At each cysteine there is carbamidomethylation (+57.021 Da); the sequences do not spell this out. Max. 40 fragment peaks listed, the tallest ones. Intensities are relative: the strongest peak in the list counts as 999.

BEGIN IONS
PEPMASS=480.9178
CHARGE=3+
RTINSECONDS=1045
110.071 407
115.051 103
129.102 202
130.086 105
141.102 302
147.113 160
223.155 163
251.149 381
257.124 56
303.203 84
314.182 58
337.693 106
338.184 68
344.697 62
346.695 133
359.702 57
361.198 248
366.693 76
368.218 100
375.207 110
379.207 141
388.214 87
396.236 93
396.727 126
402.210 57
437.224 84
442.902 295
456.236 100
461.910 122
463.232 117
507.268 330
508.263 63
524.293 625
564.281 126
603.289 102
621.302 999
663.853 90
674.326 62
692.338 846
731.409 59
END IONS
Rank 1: HLQQK[+114.0429]AGTCGVK
Conf.: 99%
Other contenders: nothing close
Modifications: a diglycine remnant of ubiquitin on K5
Theoretical neutral mass: 1439.7303 Da
Mass error: +0.9 ppm
Matched intensity: 64%
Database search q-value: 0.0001
Protein's organism: Mus musculus
Measured neutral mass: 1439.732 Da
Fragment matches: immonium H (110.071), y1-H2O (129.102), y1-NH3 (130.086), y1 (147.113), a2 (223.155), b2 (251.149), int QQ (257.124), y3 (303.203), int K[+114.0429]A (314.182), b3-H2O (361.198), b5-NH3++ (366.693), b5++ (375.207), b3 (379.207), b6-NH3++ (402.210), y4 (463.232), b4 (507.268), y5 (564.281), y6-H2O (603.289), y6 (621.302), y7-H2O (674.326), y7 (692.338)

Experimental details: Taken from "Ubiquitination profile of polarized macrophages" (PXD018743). Sampled organism(s): Mus musculus. Conditions of this sample: material: macrophages; treatment: vehicle (PBS); extract: K-ε-GG ubiquitin remnant peptide enrichment. Enzyme: trypsin. Acquisition: HCD on Q Exactive.